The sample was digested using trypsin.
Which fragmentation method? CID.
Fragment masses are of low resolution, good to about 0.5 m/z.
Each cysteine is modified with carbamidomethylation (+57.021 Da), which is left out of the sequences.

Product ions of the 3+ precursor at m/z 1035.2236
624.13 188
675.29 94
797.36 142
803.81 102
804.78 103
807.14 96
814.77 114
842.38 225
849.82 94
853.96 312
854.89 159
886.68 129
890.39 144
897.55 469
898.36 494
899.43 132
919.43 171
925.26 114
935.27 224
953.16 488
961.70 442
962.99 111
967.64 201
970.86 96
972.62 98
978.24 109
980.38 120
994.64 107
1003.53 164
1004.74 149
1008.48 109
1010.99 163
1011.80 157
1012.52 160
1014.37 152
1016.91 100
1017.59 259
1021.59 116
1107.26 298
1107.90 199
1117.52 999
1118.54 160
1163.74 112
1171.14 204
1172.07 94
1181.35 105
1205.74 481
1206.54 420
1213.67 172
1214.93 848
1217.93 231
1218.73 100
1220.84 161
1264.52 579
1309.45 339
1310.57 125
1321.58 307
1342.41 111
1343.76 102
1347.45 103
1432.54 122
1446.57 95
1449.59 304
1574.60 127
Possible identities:
1) AFLLMVSQYQQPQENEVAVLLKPISEK via the M+1 peak, 70%
Observed mass: 3102.649 Da (M+1 peak)
Peak labels:
y_21++: 1214.93
y_22++: 1264.52
y_16++: 897.55
y_17++: 961.70
b_11+: 1309.45
y_19++: 1107.26
y_20++: 1171.14
b_17++: 1003.53
b_8+: 890.39
b_11+ 13C: 1310.57
b_17-H2O++: 994.64
b_6+: 675.29